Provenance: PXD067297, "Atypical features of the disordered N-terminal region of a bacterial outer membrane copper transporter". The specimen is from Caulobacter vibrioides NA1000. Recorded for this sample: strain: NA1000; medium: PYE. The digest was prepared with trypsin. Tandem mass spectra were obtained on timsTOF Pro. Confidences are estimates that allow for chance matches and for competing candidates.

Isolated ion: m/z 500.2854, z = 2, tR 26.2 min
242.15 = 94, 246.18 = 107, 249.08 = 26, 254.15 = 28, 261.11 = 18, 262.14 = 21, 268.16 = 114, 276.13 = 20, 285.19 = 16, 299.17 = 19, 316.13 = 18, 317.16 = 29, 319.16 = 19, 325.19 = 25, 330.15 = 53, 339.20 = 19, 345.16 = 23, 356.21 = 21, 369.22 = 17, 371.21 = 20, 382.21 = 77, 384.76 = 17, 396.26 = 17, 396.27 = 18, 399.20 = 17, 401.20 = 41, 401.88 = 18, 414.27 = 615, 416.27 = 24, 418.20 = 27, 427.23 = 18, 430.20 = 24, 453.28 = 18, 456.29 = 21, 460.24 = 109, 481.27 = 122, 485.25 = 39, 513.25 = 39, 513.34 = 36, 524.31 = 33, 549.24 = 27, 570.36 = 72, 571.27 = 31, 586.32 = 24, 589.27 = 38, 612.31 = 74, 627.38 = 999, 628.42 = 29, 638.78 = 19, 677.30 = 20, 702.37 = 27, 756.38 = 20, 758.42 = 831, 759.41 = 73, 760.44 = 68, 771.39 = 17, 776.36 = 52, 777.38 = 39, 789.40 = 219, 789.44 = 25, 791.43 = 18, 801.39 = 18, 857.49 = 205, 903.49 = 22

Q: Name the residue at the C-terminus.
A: Lysine, symbol K.

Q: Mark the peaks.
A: 246.18 = y(2); 414.27 = y(4); 513.34 = y(5); 570.36 = y(6); 627.38 = y(7); 758.42 = y(8); 857.49 = y(9); 242.15 = b(3); 254.15 = internal GVP; 268.16 = internal VPA; 325.19 = internal GVPA; 345.16 = internal VMGG

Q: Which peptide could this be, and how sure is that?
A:
- AAVMGGVPAVK 99%

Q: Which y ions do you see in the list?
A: y2, y4, y5, y6, y7, y8 and y9.

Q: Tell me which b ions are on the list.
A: b3.

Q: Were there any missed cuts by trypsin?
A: Zero.